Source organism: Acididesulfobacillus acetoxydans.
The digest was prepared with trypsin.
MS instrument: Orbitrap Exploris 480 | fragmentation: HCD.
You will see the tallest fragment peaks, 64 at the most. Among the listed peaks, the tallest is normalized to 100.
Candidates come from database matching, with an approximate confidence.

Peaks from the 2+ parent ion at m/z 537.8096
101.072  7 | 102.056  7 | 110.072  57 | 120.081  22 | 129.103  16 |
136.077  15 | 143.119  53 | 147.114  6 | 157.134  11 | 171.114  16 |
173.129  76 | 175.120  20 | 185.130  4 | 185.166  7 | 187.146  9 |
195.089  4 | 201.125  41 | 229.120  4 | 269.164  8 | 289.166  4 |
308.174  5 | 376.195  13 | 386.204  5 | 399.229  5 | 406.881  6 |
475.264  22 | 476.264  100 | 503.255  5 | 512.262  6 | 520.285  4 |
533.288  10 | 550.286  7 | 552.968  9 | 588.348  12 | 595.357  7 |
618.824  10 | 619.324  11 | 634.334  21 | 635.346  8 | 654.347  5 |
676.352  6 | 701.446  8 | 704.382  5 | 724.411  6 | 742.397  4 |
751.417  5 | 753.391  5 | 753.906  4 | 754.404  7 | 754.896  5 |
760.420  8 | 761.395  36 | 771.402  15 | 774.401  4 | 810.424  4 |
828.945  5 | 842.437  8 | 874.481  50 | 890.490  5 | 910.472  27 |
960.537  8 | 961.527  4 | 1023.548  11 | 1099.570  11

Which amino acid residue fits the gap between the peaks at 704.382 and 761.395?
With a residue mass of 57.021, glycine (G) matches the gap of 57.013.

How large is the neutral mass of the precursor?
1073.605 Da, i.e. (m/z − 1.00728) × 2.

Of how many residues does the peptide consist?
10 residues long.

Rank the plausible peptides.
#1 TVLGLDPGFR: good

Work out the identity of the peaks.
[(476.264, "y4"), (173.129, "a2"), (874.481, "y8"), (201.125, "b2"), (761.395, "y7"), (120.081, "imm. F"), (175.120, "y1"), (704.382, "y6"), (399.229, "int(LGLD)")]
Likely co-fragmented peptide: GLSSFHGLIHGSLAHTMLNR (4+, m/z 537.79): b2 171.114, y4 533.288, y5 634.334, y6 771.402, y7 842.437, y10 1099.570